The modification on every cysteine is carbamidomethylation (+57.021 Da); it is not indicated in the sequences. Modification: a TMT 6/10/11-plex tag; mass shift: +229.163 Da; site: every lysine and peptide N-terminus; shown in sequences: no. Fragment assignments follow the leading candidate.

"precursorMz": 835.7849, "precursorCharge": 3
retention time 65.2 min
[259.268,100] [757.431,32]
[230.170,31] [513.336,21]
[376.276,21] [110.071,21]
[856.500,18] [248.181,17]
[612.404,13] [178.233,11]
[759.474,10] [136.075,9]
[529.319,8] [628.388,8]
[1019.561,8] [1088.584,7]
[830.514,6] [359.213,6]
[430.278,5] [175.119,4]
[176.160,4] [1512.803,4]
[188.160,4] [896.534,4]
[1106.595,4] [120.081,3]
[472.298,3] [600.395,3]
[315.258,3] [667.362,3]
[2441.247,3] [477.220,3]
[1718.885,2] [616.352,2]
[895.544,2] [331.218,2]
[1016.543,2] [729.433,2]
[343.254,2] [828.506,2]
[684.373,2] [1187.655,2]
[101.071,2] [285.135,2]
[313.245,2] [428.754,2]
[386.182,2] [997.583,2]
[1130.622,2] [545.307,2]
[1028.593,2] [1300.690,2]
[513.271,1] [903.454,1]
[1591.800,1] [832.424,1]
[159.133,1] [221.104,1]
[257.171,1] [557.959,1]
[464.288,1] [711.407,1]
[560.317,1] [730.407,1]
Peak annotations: {"376.276": "y1", "513.336": "y2", "257.171": "y2++", "612.404": "y3", "759.474": "y4", "896.534": "y5", "997.583": "y6", "1300.690": "y9", "359.213": "b1", "472.298": "b2", "529.319": "b3", "628.388": "b4", "757.431": "b5", "856.500": "b6", "1019.561": "b7", "1106.595": "b8", "1088.584": "b8-H2O", "1187.655": "b9-H2O", "1591.800": "b13-H2O", "331.218": "a1", "600.395": "a4", "729.433": "a5", "828.506": "a6", "285.135": "HF internal", "386.182": "THF internal", "110.071": "imm. H", "120.081": "imm. F", "136.075": "imm. Y", "230.170": "cleaved tag"}
Assignment: ELGVEVYSVSTDTHFVHK
Match confidence: 99%
Chemical formula: C108[13C]8H179N25[15N]2O34
Calculated mass: 2504.3317 Da
Explained intensity: 55%
Bonds covered: 15 of 17
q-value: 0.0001
Protein: Alkyl hydroperoxide reductase C (ahpC, P80239)
Protein positions: 63-80
Neutral mass: 2504.333 Da
Residues whose order the peaks leave open: S10-D12

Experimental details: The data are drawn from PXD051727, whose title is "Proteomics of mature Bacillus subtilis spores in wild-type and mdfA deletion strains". The sample comes from Bacillus subtilis PY79. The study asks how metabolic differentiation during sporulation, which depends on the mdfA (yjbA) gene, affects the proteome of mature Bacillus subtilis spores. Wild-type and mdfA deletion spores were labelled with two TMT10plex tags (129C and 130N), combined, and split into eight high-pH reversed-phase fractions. Recorded for this sample: strain: PY79; material: mature spores; extract: high pH reversed-phase peptide fraction; fraction: 5. The proteins were cleaved with trypsin. The instrument was Orbitrap Fusion.